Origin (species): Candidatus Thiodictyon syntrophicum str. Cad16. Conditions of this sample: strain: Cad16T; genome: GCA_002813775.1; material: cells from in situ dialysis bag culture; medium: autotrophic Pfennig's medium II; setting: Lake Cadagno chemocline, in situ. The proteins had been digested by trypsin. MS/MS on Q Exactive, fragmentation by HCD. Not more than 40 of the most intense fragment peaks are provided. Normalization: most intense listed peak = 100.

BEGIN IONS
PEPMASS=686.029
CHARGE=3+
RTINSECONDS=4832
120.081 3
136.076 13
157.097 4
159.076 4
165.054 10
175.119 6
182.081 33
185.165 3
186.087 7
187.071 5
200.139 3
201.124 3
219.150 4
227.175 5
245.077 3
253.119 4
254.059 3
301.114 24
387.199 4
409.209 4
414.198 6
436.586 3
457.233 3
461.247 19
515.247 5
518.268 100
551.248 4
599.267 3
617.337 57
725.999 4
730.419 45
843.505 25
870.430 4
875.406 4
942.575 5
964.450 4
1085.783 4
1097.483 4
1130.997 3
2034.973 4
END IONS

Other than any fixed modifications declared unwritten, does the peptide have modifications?
No modification to report.

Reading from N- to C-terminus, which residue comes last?
Arginine [R].

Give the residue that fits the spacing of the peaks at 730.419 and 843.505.
The two peaks differ by 113.086; this matches leucine or isoleucine (L/I), residue mass 113.084.

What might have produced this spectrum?
DANLTAGQVDEVILVGGQTR, 99%

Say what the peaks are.
157.097 internal-VG, 159.076 a2, 175.119 y1, 186.087 internal-AN, 187.071 b2, 227.175 internal-IL, 245.077 internal-DE, 301.114 b3, 387.199 y3-NH3, 414.198 b4, 457.233 internal-DEVI, 461.247 y4, 515.247 b5, 518.268 y5, 617.337 y6, 730.419 y7, 843.505 y8, 870.430 b9, 942.575 y9, 1097.483 b11-NH3

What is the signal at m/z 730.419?
Ion: y7. m/z: 730.419. Corresponds to the last 7 residues (LVGGQTR), charge 1+.

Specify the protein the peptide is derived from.
Chaperone protein DnaK (dnaK, A0A2K8UEL3), residues 326 to 345.

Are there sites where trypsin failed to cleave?
The peptide contains none.

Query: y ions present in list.
y1, y4, y5, y6, y7, y8 and y9.